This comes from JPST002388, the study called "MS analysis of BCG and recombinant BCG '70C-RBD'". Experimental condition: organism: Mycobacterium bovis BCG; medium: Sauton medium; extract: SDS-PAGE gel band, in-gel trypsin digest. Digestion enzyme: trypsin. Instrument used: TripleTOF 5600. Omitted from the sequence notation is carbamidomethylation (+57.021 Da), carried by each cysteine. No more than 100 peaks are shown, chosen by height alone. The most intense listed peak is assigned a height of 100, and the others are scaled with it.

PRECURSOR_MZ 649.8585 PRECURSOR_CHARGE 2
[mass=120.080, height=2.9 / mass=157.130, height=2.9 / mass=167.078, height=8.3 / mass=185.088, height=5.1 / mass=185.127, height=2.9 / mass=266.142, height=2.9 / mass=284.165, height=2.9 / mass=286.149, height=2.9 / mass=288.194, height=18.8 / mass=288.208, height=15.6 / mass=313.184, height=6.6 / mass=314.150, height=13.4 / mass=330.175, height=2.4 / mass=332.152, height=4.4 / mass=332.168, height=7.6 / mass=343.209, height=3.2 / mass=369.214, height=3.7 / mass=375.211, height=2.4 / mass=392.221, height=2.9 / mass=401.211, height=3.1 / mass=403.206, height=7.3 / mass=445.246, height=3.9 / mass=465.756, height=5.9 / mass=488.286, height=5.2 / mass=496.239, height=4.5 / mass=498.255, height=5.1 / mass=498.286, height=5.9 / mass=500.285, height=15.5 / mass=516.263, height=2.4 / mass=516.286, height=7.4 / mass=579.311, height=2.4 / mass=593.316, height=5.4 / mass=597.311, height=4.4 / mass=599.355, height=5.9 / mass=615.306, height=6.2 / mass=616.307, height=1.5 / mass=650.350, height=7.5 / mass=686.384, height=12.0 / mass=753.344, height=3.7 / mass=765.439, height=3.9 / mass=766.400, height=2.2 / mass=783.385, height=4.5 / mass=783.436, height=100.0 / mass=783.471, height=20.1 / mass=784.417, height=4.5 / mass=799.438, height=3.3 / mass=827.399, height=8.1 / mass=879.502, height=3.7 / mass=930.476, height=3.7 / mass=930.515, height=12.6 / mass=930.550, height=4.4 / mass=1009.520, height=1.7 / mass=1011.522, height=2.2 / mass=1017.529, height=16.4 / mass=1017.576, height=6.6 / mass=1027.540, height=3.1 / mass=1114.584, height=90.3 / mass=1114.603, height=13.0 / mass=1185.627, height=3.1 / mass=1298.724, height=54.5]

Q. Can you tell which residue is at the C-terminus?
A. Arginine, R.

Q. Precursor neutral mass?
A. With 1.00728 as the proton mass, (m/z − 1.00728) × 2 = 1297.702 Da.

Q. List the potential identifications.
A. IAPSFPSVPDLR
P(correct): 99%

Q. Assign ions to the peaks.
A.
288.208 → y2 +LR
500.285 → y4 +PD
599.355 → y5 +V
686.384 → y6 +S
783.436 → y7 +P
392.221 → y7(2+)
930.515 → y8 +F
465.756 → y8(2+)
1017.529 → y9 +S
1114.584 → y10 +P
1185.627 → y11 +A
593.316 → y11(2+)
185.127 → b2 +IA
369.214 → b4 +PS
516.286 → b5 +F
799.438 → b8 +PSV
1011.522 → b10 +PD
765.439 → y7-H2O
766.400 → y7-NH3
488.286 → a5
496.239 → int(PSVPD)
120.080 → immonium F